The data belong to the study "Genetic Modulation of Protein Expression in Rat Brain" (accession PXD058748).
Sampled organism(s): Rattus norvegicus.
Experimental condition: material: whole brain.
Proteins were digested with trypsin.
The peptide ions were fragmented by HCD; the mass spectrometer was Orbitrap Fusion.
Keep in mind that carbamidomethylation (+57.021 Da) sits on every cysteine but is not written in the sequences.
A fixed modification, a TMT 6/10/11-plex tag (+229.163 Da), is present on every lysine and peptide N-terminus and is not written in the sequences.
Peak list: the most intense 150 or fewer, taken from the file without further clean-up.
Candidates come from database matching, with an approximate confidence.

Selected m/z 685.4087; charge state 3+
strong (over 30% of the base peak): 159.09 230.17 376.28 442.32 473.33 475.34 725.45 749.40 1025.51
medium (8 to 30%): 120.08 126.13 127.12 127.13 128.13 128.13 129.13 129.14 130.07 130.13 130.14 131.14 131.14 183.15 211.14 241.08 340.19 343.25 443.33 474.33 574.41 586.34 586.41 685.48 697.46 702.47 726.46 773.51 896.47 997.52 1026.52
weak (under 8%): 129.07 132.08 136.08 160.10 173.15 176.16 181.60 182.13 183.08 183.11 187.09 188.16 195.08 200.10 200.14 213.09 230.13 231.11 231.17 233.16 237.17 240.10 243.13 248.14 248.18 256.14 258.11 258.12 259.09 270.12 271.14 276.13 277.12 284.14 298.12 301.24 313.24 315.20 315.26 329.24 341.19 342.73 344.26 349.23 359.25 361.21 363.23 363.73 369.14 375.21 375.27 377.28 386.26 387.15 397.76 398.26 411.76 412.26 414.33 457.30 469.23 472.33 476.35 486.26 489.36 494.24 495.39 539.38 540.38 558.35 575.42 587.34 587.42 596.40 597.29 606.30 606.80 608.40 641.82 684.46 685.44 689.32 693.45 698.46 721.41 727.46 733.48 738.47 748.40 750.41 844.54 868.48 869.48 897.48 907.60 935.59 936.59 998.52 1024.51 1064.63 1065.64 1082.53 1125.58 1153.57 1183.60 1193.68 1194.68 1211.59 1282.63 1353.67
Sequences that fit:
#1 LVPWPLEEQFIPK [99%]
Modifications: only the fixed ones; Calculated mass: 2053.2018 Da; Mass error: +1.2 ppm; Explained intensity: 61%; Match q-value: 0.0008; Precursor neutral mass: 2053.204 Da
Matched peaks: 120.08 = immonium F; 126.13 = reporter ion; 127.12 = reporter ion; 127.13 = reporter ion; 128.13 = reporter ion; 128.13 = reporter ion; 129.13 = reporter ion; 129.14 = reporter ion; 130.13 = reporter ion; 130.14 = reporter ion; 131.14 = reporter ion; 131.14 = reporter ion; 159.09 = immonium W; 160.10 = immonium W M+1; 183.15 = internal PL-CO; 211.14 = internal PL; 230.17 = tag ion; 231.17 = tag ion M+1; 237.17 = y2++; 240.10 = internal EQ-H2O; 241.08 = internal EE-H2O; 243.13 = internal LE; 248.14 = internal QF-CO; 256.14 = internal PW-CO; 258.11 = internal EQ; 259.09 = internal EE; 276.13 = internal QF; 284.14 = internal PW; 315.26 = a1; 340.19 = internal PLE; 341.19 = internal PLE M+1; 343.25 = b1; 344.26 = b1 M+1; 359.25 = y1-NH3; 369.14 = internal EEQ-H2O; 376.28 = y1; 377.28 = y1 M+1; 387.15 = internal EEQ; 414.33 = a2; 442.32 = b2; 443.33 = b2 M+1; 469.23 = internal PLEE; 473.33 = y2; 474.33 = y2 M+1; 539.38 = b3; 540.38 = b3 M+1; 586.41 = y3; 587.42 = y3 M+1; 597.29 = internal PLEEQ; 697.46 = a4; 698.46 = a4 M+1; 725.45 = b4; 726.46 = b4 M+1; 727.46 = b4 M+2; 733.48 = y4; 907.60 = a6; 935.59 = b6; 936.59 = b6 M+1; 1064.63 = b7; 1065.64 = b7 M+1; 1193.68 = b8; 1194.68 = b8 M+1
Likely also present: VQEYFEWAAQVVK/3 at m/z 685.72, with 457.30 = b2; 475.34 = y2; 574.41 = y3; 586.34 = b3; 702.47 = y4; 749.40 = b4; 773.51 = y5; 844.54 = y6; 896.47 = b5; 1025.51 = b6; 1211.59 = b7; 1282.63 = b8; 1353.67 = b9